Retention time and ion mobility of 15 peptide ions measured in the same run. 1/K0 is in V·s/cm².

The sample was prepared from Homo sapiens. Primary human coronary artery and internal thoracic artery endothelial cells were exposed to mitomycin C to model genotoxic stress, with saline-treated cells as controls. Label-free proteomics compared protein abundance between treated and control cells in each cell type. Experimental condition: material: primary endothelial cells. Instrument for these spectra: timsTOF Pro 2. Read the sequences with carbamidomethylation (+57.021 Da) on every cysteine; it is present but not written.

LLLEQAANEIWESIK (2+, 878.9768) RT 61.8 min; 1/K0 = 1.098
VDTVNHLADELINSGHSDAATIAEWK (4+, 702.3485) RT 52.1 min; 1/K0 = 0.944
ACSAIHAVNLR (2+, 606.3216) RT 15.6 min; 1/K0 = 0.938
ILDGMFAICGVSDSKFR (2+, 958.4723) RT 49.7 min; 1/K0 = 1.255
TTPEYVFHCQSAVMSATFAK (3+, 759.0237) RT 39.2 min; 1/K0 = 0.998
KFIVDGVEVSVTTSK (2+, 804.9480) RT 34.0 min; 1/K0 = 1.049
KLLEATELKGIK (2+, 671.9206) RT 21.0 min; 1/K0 = 1.008
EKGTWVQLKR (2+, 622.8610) RT 13.2 min; 1/K0 = 0.924
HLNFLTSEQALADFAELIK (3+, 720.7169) RT 61.9 min; 1/K0 = 0.970
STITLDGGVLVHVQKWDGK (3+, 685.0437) RT 40.3 min; 1/K0 = 0.927
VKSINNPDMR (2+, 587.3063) RT 8.6 min; 1/K0 = 0.919
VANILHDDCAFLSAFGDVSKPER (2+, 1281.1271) RT 51.1 min; 1/K0 = 1.367
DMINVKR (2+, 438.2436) RT 11.1 min; 1/K0 = 0.774
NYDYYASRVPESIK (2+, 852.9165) RT 23.9 min; 1/K0 = 1.162
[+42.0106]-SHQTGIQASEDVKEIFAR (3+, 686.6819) RT 36.4 min; 1/K0 = 0.957